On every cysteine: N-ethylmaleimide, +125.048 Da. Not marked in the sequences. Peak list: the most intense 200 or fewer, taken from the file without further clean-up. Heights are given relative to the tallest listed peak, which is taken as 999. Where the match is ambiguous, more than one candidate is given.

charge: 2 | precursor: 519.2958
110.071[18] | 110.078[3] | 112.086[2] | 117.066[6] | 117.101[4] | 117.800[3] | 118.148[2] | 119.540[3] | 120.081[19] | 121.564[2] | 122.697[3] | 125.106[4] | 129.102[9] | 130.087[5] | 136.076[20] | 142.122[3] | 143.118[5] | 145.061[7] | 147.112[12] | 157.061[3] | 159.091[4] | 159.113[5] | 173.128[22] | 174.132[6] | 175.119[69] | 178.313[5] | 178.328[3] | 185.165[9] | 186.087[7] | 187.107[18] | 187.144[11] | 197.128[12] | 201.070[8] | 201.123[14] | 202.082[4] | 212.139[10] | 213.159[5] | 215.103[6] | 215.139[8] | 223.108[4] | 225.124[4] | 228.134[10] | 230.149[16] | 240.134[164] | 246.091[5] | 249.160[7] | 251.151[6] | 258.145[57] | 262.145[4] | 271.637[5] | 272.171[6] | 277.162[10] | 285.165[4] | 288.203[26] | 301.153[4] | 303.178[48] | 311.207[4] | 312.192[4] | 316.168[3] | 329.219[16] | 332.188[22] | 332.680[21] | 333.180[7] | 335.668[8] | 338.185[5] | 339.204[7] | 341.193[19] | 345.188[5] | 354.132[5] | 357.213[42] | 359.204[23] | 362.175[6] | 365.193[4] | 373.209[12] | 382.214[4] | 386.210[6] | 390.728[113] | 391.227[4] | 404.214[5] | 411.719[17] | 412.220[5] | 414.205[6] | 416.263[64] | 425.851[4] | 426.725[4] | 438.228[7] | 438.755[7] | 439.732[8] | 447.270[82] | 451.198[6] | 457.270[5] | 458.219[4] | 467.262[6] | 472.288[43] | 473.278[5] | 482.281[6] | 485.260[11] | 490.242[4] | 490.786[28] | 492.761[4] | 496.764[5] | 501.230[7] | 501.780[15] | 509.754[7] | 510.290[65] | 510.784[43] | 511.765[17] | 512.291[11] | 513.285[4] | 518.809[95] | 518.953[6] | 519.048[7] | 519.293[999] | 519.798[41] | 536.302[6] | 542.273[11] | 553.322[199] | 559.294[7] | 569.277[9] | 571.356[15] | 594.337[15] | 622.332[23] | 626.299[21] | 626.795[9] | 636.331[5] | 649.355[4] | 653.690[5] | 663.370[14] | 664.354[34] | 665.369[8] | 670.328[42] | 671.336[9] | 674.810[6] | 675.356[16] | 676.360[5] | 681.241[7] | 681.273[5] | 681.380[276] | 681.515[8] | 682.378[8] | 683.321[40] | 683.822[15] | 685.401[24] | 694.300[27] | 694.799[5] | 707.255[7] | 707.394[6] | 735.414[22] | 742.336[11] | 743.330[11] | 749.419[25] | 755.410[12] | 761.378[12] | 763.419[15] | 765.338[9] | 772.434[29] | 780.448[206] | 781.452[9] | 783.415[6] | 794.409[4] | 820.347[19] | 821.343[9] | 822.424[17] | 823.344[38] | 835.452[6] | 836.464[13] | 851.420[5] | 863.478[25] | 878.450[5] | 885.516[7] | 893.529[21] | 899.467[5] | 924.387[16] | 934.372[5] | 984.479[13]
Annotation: 175.119 [y(1)], 303.178 [y(2)], 416.263 [y(3)], 553.322 [y(4)], 277.162 [y(4)++], 681.380 [y(5)], 341.193 [y(5)++], 780.448 [y(6)], 390.728 [y(6)++], 893.529 [y(7)], 447.270 [y(7)++], 490.786 [y(8)++], 145.061 [b(2)], 258.145 [b(3)], 357.213 [b(4)], 622.332 [b(6)], 735.414 [b(7)], 863.478 [b(8)], 285.165 [y(2)-H2O], 664.354 [y(5)-NH3], 332.680 [y(5)-NH3++], 763.419 [y(6)-NH3], 382.214 [y(6)-NH3++], 438.755 [y(7)-NH3++], 240.134 [b(3)-H2O], 339.204 [b(4)-H2O], 467.262 [b(5)-H2O], 359.204 [b(7)-H2O++], 117.066 [a(2)], 230.149 [a(3)], 329.219 [a(4)], 594.337 [a(6)], 510.290 [prec-H2O++], 510.784 [prec-NH3++], 519.293 [prec++], 173.128 [internal SI-CO], 185.165 [internal IV-CO], 201.123 [internal SI], 213.159 [internal IV], 228.134 [internal VQ], 251.151 [internal HL], 365.193 [internal VQH], 110.071 [immonium H], 112.086 [immonium R-NH3], 174.132 [internal SI-CO 13C], 333.180 [y(5)-NH3++ 13C], 391.227 [y(6)++ 13C], 519.798 [prec++ 13C], 682.378 [y(5) 13C], 781.452 [y(6) 13C]
Best hit: GSIVQHLQR
Confidence: very high
Precursor mass error: -0.7 ppm
Share of listed intensity explained: 70%
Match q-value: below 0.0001
Protein: PH domain-containing protein (FGENESH: predicted gene_16.40, A0A0K3CQ73)
Position in protein: 131-139
Species: Rhodotorula toruloides
Measured neutral mass: 1036.577 Da

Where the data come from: Organisms in this study: Yarrowia lipolytica and Rhodotorula toruloides. The sample: strain: IFO0880; material: cells; method: label-free data-dependent acquisition, Orbitrap Fusion Lumos. Enzymatic digestion was performed using trypsin. Spectra were acquired by HCD fragmentation.